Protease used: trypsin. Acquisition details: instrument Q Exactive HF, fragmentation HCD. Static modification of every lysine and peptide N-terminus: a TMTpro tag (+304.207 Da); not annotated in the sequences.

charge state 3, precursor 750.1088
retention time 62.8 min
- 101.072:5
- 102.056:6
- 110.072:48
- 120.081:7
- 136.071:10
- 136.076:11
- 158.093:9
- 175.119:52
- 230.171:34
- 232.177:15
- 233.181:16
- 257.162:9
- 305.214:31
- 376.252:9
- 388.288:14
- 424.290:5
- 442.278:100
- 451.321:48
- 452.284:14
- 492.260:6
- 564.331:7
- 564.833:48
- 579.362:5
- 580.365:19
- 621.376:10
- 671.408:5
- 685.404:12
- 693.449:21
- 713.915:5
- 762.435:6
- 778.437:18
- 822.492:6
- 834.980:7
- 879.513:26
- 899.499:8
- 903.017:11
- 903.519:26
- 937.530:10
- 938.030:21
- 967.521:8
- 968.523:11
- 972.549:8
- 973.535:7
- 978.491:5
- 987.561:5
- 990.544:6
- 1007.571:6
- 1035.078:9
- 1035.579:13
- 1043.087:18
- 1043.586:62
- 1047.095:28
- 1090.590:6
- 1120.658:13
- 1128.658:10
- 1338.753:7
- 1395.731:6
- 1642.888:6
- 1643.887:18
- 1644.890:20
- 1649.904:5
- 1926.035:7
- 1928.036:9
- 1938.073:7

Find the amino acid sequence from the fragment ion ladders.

The uncharged mass of the precursor at m/z 750.1088 (3+) is 2247.305 Da.

y series, read from the C-terminus, starting from water plus a proton (19.018):
y1 451.321: +432.303 = K(+304.21)
y2 580.365: +129.044 = E
y3 693.449: +113.084 = L/I
y4 822.492: +129.043 = E
y5 879.513: +57.021 = G
y6 1007.571: +128.058 = Q
y7 1120.658: +113.087 = L/I
Taking the last y ion from MH+ leaves 1127.65 = an unassigned stretch

b series, N-terminal residue first, counted from a proton (1.007):
b1 452.284: +451.277 = F with the terminal +304.21
b ion 1128.658: +676.374 = an unassigned stretch

These singly charged ions give only part of the sequence: F[gap 676.374]LQGELEK. L is written for L/I.

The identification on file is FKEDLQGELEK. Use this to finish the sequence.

676.374: K[+304.2071]ED, 676.372 by calculation
The peptide's calculated mass is 2247.293 Da.

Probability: 99%
Assignments: 101.07 (imm Q) | 102.06 (imm E) | 120.08 (imm F) | 305.21 (tag ion) | 424.29 (a1) | 451.32 (y1) | 452.28 (b1) | 564.83 (b4^2) | 580.37 (y2) | 621.38 (b5^2) | 685.40 (b6^2) | 693.45 (y3) | 713.92 (b7^2) | 778.44 (b8^2) | 822.49 (y4) | 834.98 (b9^2) | 879.51 (y5) | 899.50 (b10^2) | 990.54 (y6-NH3) | 1007.57 (y6) | 1120.66 (y7) | 1128.66 (b4)